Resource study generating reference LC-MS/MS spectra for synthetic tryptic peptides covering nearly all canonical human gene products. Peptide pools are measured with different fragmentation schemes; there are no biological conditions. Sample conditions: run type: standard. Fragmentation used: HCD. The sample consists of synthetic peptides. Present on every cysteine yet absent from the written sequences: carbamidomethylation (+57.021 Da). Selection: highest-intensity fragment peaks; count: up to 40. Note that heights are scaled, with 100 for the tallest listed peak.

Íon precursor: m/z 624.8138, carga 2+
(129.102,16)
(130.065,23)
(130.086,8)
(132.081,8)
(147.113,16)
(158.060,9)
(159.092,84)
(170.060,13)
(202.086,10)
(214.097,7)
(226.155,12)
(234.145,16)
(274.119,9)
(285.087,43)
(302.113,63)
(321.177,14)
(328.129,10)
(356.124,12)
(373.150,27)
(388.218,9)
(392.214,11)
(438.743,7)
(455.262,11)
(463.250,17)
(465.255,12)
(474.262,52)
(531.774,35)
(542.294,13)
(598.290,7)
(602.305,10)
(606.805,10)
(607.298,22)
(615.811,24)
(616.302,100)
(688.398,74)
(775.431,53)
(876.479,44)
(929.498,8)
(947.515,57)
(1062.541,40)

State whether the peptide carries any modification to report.
No, there is none to report.

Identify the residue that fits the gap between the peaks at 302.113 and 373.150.
Between the peaks lies a gap of 71.037, matching alanine (A), for which the residue mass is 71.037.

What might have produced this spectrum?
WDATSPKAASSK
Est. probability: 0.99
Competing matches: none in contention

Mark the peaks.
147.113 [y1] | 234.145 [y2] | 321.177 [y3] | 392.214 [y4] | 463.250 [y5] | 688.398 [y7] | 775.431 [y8] | 388.218 [y8++] | 876.479 [y9] | 438.743 [y9++] | 947.515 [y10] | 474.262 [y10++] | 1062.541 [y11] | 531.774 [y11++] | 302.113 [b2] | 373.150 [b3] | 129.102 [y1-H2O] | 130.086 [y1-NH3] | 929.498 [y10-H2O] | 465.255 [y10-H2O++] | 274.119 [a2] | 615.811 [p-H2O++] | 616.302 [p-NH3++] | 226.155 [PK internal] | 455.262 [PKAAS internal] | 542.294 [PKAASS internal] | 159.092 [imm(W)]

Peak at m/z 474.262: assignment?
m/z 474.262 is y10++: the last 10 residues (ATSPKAASSK), charge 2+.

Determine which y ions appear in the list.
y1, y2, y3, y4, y5, y7, y8, y9, y10 and y11.